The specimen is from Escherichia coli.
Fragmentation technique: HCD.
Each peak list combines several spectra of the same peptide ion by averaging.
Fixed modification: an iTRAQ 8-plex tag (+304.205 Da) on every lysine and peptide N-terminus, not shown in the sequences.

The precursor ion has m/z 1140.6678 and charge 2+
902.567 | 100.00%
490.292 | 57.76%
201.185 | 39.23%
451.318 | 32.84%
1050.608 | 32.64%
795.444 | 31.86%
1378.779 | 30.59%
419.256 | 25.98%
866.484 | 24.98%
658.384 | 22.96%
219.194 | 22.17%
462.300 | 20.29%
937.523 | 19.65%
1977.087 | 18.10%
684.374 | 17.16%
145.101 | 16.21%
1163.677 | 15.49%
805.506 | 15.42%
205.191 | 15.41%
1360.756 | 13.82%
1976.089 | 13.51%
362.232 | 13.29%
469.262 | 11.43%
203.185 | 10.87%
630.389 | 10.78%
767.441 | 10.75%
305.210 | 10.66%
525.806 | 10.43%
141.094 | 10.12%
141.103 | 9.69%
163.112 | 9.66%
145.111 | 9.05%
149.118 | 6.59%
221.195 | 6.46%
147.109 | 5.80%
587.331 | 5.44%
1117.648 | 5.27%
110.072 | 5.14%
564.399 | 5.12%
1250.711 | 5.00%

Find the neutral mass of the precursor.
2279.321 Da = 2 × (m/z − 1.00728).

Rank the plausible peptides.
- GGAPAHAALLSQPPGSLK (prob. 99%)

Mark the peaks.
{"451.318": "y1", "564.399": "y2", "805.506": "y5", "902.567": "y6", "1117.648": "y8", "362.232": "b1", "419.256": "b2", "490.292": "b3", "587.331": "b4", "658.384": "b5", "795.444": "b6", "866.484": "b7", "937.523": "b8", "1050.608": "b9", "525.806": "b9++", "1163.677": "b10", "1250.711": "b11", "1378.779": "b12", "1360.756": "b12-H2O", "462.300": "a3", "630.389": "a5", "767.441": "a6", "110.072": "Imm-H", "305.210": "whole tag"}

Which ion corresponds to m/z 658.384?
The peak at m/z 658.384 belongs to b5, i.e. the first 5 residues (GGAPA), charge 1+.

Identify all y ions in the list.
y1, y2, y5, y6 and y8.

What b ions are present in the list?
b1, b2, b3, b4, b5, b6, b7, b8, b9, b10, b11 and b12.

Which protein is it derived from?
Phosphoenolpyruvate carboxylase (ppc, P00864), residues 588 to 605.